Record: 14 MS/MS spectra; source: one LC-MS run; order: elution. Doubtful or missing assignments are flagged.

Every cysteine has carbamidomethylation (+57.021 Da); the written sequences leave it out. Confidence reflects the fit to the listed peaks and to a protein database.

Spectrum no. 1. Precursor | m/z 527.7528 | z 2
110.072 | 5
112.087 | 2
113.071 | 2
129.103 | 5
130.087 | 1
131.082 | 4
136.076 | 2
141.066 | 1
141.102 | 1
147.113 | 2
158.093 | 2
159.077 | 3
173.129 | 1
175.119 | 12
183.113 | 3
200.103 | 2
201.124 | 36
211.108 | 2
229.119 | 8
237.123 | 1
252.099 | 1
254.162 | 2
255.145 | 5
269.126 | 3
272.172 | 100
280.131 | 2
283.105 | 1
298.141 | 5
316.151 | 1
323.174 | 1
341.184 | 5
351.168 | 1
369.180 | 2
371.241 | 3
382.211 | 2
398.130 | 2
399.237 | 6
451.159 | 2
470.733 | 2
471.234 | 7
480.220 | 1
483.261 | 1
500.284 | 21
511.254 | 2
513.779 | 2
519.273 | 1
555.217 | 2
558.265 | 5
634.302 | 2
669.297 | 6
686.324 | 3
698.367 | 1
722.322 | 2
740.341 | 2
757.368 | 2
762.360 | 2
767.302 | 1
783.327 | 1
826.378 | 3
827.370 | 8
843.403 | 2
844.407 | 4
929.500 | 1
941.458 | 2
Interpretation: D(-h2o)LSAQGNDPR
Confidence in the match: 0.80
Other possibilities: DLS(-h2o)AQGNDPR 0.10
Explained peaks (first sequence):
112.087	R-NH3 immonium
131.082	internal-SA-CO
141.066	internal-SA-H2O
158.093	y1-NH3
159.077	internal-SA
173.129	internal-LS-CO
175.119	y1
183.113	a2
200.103	internal-AQ
201.124	internal-LS
211.108	b2
254.162	y2-H2O
255.145	y2-NH3
272.172	y2
280.131	b3-H2O
298.141	b3
341.184	a4
351.168	b4-H2O
369.180	b4
470.733	y9-NH3++
558.265	y5
669.297	y6-NH3
686.324	y6
740.341	y7-NH3
757.368	y7
783.327	b8
826.378	y8-H2O
827.370	y8-NH3

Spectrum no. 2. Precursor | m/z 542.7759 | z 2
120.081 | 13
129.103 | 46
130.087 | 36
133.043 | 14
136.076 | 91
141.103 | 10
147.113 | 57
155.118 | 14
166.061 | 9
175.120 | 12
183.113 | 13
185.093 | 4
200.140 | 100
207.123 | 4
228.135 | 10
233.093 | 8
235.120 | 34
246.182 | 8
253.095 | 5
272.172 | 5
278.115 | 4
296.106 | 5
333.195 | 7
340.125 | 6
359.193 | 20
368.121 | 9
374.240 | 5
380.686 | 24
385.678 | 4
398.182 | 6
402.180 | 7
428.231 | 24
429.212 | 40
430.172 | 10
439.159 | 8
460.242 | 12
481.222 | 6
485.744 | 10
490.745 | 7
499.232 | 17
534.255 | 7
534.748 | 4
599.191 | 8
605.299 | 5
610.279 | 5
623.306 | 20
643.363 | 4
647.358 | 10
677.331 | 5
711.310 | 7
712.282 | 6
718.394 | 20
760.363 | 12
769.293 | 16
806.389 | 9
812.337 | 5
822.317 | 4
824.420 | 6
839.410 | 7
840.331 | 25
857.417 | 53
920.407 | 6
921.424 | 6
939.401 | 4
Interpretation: NIPHYTPDK
Confidence in the match: 0.99
Modified residues: none
Formula: C49H73N13O15
Calculated monoisotopic mass: 1083.5349 Da
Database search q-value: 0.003
Residues whose order the peaks leave open: N1-I2, P7-D8
Explained peaks:
129.103	y1-H2O
130.087	y1-NH3
136.076	Y immonium
147.113	y1
200.140	a2
207.123	internal-PH-CO
228.135	b2
235.120	internal-PH
359.193	y3
380.686	y6++
398.182	internal-PHY
402.180	internal-HYT
429.212	y7++
460.242	y4
499.232	internal-PHYT
605.299	y5-H2O
623.306	y5
711.310	internal-PHYTPD
760.363	y6
806.389	b7-NH3
839.410	y7-H2O
857.417	y7

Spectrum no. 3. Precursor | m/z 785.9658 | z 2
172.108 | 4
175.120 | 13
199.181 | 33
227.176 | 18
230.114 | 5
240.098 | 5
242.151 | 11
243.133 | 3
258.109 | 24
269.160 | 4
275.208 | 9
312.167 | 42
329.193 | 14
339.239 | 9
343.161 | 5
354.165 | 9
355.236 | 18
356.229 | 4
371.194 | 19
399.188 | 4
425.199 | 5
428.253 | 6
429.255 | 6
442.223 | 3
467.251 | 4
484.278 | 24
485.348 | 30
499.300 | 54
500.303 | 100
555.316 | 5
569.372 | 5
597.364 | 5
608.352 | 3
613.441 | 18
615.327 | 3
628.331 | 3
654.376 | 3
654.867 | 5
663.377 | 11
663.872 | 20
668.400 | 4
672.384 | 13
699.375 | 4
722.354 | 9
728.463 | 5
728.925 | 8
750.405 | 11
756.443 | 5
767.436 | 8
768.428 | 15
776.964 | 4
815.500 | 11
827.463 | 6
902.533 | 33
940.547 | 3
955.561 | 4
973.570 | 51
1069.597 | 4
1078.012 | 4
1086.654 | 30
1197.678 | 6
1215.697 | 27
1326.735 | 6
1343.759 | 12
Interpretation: LLQELASSDKPLKK via the M+1 peak
Confidence in the match: 0.99
Modified residues: none
Formula: C70H124N18O22
Calculated monoisotopic mass: 1568.9138 Da
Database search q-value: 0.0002
Residues whose order the peaks leave open: P11-L12
Explained peaks:
199.181	a2
227.176	b2
230.114	internal-QE-CO
240.098	internal-QE-H2O
242.151	internal-LQ
243.133	internal-EL
258.109	internal-QE
275.208	y2
339.239	internal-KPL
355.236	b3
371.194	internal-LQE
467.251	b4-NH3
484.278	b4
485.348	y4
597.364	b5
608.352	y11++
613.441	y5
663.377	y12-H2O++
663.872	y12-NH3++
668.400	b6
672.384	y12++
728.463	y6
728.925	y13++
815.500	y7
902.533	y8
955.561	y9-H2O
973.570	y9
1086.654	y10
1197.678	y11-H2O
1215.697	y11
1326.735	y12-NH3
1343.759	y12

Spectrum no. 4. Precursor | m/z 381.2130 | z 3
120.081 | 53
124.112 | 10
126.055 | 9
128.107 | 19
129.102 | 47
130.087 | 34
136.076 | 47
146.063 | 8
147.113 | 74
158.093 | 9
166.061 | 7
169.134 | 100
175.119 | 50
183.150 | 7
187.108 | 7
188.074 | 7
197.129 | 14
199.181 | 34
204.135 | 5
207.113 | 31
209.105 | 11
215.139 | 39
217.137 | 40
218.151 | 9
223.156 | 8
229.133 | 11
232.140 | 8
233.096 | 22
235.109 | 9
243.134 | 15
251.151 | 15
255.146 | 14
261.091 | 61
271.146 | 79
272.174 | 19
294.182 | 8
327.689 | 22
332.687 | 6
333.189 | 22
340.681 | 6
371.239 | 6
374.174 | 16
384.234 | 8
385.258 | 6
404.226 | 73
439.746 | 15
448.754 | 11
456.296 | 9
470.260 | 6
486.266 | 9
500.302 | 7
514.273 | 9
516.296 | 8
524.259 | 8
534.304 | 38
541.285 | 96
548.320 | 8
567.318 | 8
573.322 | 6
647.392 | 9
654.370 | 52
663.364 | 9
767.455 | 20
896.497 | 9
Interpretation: LMEIIHATGR via the M+1 peak
Confidence in the match: 0.99
Modified residues: none
Formula: C49H85N15O14S
Calculated monoisotopic mass: 1139.6121 Da
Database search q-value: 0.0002
Residues whose order the peaks leave open: none
Explained peaks:
158.093	y1-NH3
175.119	y1
217.137	a2
232.140	y2
271.146	y5++
327.689	y6++
333.189	y3
374.174	b3
384.234	y7++
404.226	y4
439.746	y8-H2O++
448.754	y8++
514.273	y9++
524.259	y5-NH3
541.285	y5
654.370	y6
767.455	y7
896.497	y8

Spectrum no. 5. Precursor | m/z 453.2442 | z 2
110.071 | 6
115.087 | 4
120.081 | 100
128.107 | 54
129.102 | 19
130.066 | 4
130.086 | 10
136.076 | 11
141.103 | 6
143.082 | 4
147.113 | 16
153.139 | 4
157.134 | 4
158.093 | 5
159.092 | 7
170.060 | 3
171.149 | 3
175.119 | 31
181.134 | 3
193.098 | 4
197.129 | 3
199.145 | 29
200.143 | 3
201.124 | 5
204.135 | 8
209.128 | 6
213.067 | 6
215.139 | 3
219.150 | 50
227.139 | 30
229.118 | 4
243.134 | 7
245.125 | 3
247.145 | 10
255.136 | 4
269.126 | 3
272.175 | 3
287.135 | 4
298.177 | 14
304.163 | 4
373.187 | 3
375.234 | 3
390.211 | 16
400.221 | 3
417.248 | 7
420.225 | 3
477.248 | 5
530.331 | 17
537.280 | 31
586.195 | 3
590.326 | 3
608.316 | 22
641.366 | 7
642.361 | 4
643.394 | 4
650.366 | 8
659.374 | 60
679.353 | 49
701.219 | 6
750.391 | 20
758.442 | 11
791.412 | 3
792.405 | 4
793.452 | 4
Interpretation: (ac)-LAAAFGASR
Confidence in the match: 0.85
Modified residues: acetylation on the N-terminus
Formula: C40H64N12O12
Calculated monoisotopic mass: 904.4767 Da
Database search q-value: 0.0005
Residues whose order the peaks leave open: G6-S8
Explained peaks:
115.087	internal-AA-CO
120.081	F immonium
128.107	a1
143.082	internal-AA
158.093	y1-NH3
175.119	y1
199.145	a2
209.128	b2-H2O
227.139	b2
245.125	y2-NH3
298.177	b3
373.187	y4-NH3
390.211	y4
537.280	y5
608.316	y6
679.353	y7
750.391	y8

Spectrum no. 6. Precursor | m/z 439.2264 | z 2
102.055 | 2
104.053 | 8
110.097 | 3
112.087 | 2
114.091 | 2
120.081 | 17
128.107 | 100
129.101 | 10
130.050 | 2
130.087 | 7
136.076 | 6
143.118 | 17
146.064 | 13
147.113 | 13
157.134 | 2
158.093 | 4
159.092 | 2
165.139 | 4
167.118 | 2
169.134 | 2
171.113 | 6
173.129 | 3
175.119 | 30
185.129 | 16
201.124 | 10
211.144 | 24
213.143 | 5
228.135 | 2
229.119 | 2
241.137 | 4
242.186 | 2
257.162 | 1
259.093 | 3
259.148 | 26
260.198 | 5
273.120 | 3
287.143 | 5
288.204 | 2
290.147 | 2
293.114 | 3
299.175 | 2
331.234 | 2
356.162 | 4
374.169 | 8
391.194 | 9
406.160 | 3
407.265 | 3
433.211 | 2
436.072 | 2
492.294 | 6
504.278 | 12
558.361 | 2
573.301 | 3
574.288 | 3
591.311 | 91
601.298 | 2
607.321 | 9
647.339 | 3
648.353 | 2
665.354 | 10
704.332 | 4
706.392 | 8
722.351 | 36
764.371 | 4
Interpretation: (ac)-LMSLTDR
Confidence in the match: 0.85
Modified residues: acetylation on the N-terminus
Formula: C36H64N10O13S
Calculated monoisotopic mass: 876.4375 Da
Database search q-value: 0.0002
Residues whose order the peaks leave open: none
Explained peaks:
104.053	M immonium
112.087	R-NH3 immonium
128.107	a1
158.093	y1-NH3
173.129	internal-SL-CO
175.119	y1
201.124	internal-SL
259.148	a2
273.120	y2-NH3
287.143	b2
290.147	y2
356.162	b3-H2O
391.194	y3
433.211	internal-MSLT
504.278	y4
573.301	y5-H2O
574.288	y5-NH3
591.311	y5
722.351	y6

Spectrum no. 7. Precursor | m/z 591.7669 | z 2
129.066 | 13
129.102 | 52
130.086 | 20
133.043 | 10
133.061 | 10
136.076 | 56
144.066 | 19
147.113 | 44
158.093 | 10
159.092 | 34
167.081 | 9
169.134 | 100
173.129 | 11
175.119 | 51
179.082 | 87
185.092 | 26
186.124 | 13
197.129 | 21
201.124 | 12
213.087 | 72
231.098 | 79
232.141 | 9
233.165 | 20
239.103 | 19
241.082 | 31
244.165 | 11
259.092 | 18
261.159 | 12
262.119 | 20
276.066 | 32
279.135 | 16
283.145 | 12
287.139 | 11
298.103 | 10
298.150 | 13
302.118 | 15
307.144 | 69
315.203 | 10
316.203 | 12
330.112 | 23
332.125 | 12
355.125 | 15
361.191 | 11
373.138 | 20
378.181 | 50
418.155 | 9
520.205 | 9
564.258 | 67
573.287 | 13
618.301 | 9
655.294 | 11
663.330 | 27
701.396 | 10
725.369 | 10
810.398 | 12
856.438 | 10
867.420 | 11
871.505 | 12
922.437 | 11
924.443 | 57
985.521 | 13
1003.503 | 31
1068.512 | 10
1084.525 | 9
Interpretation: (ac)-SEGGFVWACK
Confidence in the match: 0.80
Explained peaks:
129.102	y1-H2O
130.086	y1-NH3
133.043	C(cam) immonium
147.113	y1
159.092	W immonium
231.098	a2
241.082	b2-H2O
259.092	b2
262.119	internal-GGF
298.103	b3-H2O
307.144	y2
355.125	b4-H2O
373.138	b4
378.181	y3
418.155	internal-WAC
520.205	b5
564.258	y4
663.330	y5
810.398	y6
867.420	y7
924.443	y8

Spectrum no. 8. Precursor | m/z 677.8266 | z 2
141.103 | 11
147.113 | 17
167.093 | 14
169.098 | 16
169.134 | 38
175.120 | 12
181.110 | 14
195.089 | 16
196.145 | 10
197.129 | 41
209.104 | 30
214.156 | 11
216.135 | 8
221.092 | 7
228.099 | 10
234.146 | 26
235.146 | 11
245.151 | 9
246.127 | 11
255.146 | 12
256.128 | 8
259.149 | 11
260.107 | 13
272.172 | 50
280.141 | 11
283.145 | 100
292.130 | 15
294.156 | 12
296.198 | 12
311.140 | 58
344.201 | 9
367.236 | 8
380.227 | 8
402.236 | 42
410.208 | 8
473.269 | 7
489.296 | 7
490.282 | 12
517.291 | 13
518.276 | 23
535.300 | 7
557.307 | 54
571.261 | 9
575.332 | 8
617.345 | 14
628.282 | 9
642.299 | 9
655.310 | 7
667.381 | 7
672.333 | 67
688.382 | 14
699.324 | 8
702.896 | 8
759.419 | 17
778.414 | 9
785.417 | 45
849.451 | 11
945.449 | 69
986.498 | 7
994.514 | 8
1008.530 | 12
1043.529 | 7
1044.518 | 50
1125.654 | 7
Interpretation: FYVCLN(deam)GVEPR
Confidence in the match: 0.99
Modified residues: deamidation on N6
Formula: C61H91N15O18S
Calculated monoisotopic mass: 1353.6387 Da
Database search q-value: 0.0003
Residues whose order the peaks leave open: F1-Y2, G7-E9
Explained peaks:
175.120	y1
255.146	y2-NH3
260.107	internal-VC
272.172	y2
283.145	a2
311.140	b2
410.208	b3
557.307	y5
655.310	y6-NH3
672.333	y6
785.417	y7
945.449	y8
1044.518	y9

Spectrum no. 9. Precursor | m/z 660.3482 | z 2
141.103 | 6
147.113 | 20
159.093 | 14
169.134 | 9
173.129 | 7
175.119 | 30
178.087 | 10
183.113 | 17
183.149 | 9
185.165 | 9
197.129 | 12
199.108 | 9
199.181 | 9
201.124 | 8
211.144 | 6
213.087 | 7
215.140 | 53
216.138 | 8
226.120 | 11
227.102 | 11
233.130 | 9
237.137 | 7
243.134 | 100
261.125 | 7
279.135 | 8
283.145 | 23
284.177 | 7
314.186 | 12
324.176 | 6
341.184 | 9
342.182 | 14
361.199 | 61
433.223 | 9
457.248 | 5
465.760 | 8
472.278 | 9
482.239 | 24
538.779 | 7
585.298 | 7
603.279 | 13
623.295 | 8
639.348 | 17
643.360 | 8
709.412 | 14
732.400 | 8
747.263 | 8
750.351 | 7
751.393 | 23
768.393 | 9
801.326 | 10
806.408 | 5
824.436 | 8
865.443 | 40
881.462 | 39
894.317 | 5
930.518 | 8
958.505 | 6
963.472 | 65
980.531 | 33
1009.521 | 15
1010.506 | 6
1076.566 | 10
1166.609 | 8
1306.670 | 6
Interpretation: IEIPDKFDWR via the M+1 peak
Confidence in the match: 0.99
Modified residues: none
Formula: C62H91N15O17
Calculated monoisotopic mass: 1317.6717 Da
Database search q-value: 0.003
Residues whose order the peaks leave open: I1-E2, P4-D5, F7-D8
Explained peaks:
159.093	W immonium
175.119	y1
183.149	internal-IP-CO
211.144	internal-IP
213.087	internal-PD
215.140	a2
243.134	b2
341.184	internal-PDK
361.199	y2
482.239	y7++
538.779	y8++
603.279	internal-PDKFD
623.295	y4
751.393	y5
963.472	y7

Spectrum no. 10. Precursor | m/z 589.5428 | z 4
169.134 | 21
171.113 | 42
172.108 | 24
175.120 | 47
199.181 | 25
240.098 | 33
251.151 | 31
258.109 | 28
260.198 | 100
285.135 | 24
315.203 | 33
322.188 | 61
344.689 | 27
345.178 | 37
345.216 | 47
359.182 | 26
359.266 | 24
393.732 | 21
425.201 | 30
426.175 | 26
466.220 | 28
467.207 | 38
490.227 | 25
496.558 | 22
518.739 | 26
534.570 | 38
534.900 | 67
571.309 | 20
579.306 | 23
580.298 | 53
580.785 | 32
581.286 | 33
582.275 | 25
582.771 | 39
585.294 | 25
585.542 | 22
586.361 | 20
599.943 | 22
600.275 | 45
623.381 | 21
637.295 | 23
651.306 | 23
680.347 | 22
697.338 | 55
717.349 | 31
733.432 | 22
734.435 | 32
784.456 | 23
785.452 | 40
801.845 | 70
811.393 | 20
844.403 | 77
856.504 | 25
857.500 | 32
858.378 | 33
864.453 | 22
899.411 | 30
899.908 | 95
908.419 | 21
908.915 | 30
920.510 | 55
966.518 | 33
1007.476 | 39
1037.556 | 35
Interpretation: QAFHLHFN(deam)GAGHADDLTYVLK
Confidence in the match: 0.85
Modified residues: deamidation on N8
Formula: C108H155N29O31
Calculated monoisotopic mass: 2354.1444 Da
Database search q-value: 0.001
Residues whose order the peaks leave open: Q1-H6, F7-N8, G9-H12, D14-L16, T17-Y18, L20-K21
Explained peaks:
172.108	a2
260.198	y2
359.182	b6-NH3++
359.266	y3
466.220	b4-H2O
467.207	b4-NH3
490.227	b8-NH3++
518.739	b9-NH3++
579.306	b5-H2O
582.275	b11-H2O++
582.771	b11-NH3++
585.294	prec-NH3++++
585.542	prec-NH3++++ iso1
623.381	y5
680.347	y13++
717.349	b6-NH3
801.845	b15-NH3++
811.393	y15++
858.378	b16-NH3++
908.419	b17-H2O++
908.915	b17-NH3++
966.518	y8
1037.556	y9

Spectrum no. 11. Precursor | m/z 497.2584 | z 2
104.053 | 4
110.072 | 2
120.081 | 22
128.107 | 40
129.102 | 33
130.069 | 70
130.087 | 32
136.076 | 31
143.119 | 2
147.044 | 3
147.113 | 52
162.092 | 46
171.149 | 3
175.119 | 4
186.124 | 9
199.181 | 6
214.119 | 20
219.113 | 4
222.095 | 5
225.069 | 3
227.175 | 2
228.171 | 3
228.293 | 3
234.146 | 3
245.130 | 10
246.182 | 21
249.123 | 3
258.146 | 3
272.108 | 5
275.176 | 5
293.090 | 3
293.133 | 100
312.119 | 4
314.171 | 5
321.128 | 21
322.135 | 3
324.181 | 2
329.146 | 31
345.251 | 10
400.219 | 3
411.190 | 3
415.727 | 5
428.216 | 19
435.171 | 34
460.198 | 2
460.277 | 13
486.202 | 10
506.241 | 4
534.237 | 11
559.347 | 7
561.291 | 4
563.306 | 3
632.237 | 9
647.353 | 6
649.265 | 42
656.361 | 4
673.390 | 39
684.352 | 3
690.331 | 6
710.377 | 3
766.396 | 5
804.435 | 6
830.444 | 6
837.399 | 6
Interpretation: (+26)-YMNVDVVK
Confidence in the match: 0.80
Explained peaks:
104.053	M immonium
129.102	y1-H2O
130.087	y1-NH3
136.076	Y immonium
147.113	y1
162.092	a1
186.124	internal-NV-CO
214.119	internal-NV
228.171	y2-H2O
246.182	y2
293.133	a2
314.171	internal-VDV
321.128	b2
329.146	internal-NVD
345.251	y3
428.216	internal-NVDV
435.171	b3
460.277	y4
506.241	a4
534.237	b4
559.347	y5
632.237	b5-NH3
649.265	b5
656.361	y6-NH3
673.390	y6
804.435	y7

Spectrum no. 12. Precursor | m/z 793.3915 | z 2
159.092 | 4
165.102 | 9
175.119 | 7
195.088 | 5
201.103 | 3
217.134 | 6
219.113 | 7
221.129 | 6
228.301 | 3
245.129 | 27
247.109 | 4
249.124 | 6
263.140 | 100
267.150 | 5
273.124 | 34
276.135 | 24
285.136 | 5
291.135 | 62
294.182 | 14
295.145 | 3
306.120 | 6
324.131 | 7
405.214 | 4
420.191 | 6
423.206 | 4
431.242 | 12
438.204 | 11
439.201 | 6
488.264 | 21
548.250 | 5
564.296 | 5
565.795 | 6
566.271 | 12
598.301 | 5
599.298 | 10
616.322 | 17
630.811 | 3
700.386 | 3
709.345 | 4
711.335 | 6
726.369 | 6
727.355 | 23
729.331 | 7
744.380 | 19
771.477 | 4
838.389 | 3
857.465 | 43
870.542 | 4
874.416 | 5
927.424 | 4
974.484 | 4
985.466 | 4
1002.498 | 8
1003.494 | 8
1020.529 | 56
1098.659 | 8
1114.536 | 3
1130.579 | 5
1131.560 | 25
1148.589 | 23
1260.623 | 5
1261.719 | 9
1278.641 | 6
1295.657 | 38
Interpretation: (ac)-TFFQYLQQGHFK
Confidence in the match: 0.80
Explained peaks:
195.088	internal-GH
263.140	a2
267.150	internal-FF-CO
273.124	b2-H2O
276.135	internal-FQ
285.136	internal-HF
291.135	b2
294.182	y2
295.145	internal-FF
405.214	internal-QYL
420.191	b3-H2O
423.206	internal-FFQ
431.242	y3
438.204	b3
439.201	internal-FQY
488.264	y4
548.250	b4-H2O
599.298	y5-NH3
616.322	y5
711.335	b11-H2O++
727.355	y6-NH3
729.331	b5
744.380	y6
857.465	y7
1003.494	y8-NH3
1020.529	y8
1131.560	y9-NH3
1148.589	y9
1278.641	y10-NH3
1295.657	y10

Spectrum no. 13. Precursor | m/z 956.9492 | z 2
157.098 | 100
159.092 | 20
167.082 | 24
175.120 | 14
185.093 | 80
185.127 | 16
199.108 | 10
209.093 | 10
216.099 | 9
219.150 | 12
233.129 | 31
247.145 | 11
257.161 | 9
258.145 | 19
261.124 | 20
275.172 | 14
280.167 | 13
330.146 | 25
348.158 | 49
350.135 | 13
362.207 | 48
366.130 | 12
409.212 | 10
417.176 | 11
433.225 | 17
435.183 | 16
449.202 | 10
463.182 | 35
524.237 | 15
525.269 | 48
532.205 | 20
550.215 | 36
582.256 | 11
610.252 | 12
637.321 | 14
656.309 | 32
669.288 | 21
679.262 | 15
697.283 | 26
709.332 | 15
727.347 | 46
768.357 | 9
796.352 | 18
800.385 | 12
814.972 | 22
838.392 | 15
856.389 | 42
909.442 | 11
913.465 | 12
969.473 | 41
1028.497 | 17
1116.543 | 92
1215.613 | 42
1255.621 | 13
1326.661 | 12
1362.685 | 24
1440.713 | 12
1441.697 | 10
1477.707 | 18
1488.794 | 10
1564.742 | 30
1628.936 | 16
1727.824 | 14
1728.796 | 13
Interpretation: SPYSDFVFLEAMYSQK via the M+1 peak
Confidence in the match: 0.99
Modified residues: none
Formula: C89H126N18O27S
Calculated monoisotopic mass: 1910.8761 Da
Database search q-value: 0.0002
Residues whose order the peaks leave open: S1-P2, Q15-K16
Explained peaks:
157.098	a2
167.082	b2-H2O
185.093	b2
216.099	internal-SQ
219.150	internal-FV-CO
233.129	internal-PY-CO
247.145	internal-FV
257.161	y2-H2O
258.145	y2-NH3
261.124	internal-PY
275.172	y2
330.146	b3-H2O
348.158	b3
350.135	internal-SDF
362.207	y3
366.130	internal-YSD
417.176	b4-H2O
449.202	internal-SDFV
463.182	internal-PYSD
525.269	y4
532.205	b5-H2O
550.215	b5
610.252	internal-PYSDF
656.309	y5
669.288	a6
697.283	b6
709.332	y6-H2O
727.347	y6
768.357	a7
796.352	b7
856.389	y7
969.473	y8
1116.543	y9
1215.613	y10
1362.685	y11
1477.707	y12
1564.742	y13

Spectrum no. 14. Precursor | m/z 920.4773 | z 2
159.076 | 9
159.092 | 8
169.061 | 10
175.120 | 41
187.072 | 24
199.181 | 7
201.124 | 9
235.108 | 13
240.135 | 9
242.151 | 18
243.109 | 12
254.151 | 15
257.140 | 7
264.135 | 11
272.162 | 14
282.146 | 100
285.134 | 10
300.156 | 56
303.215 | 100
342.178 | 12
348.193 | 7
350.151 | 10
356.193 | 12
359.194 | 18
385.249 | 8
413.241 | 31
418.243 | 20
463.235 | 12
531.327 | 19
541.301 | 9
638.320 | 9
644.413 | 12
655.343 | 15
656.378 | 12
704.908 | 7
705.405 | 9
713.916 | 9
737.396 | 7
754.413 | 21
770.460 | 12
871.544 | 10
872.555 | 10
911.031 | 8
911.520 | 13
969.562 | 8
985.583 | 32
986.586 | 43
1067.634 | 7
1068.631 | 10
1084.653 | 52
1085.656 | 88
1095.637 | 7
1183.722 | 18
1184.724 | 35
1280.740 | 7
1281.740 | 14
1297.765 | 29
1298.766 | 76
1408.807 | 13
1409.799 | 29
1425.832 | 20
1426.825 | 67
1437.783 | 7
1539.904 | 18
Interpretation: no peptide assigned

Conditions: Sample from Bombyx mori. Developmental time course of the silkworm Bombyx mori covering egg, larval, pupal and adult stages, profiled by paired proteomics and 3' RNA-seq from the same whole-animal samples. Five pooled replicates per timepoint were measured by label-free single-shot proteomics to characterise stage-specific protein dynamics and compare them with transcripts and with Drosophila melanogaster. The sample: material: whole animal; time: pupa, day 3 post-pupation; stage: pupa. The proteins were cleaved with trypsin. Which instrument and fragmentation? Orbitrap Exploris 480 and HCD.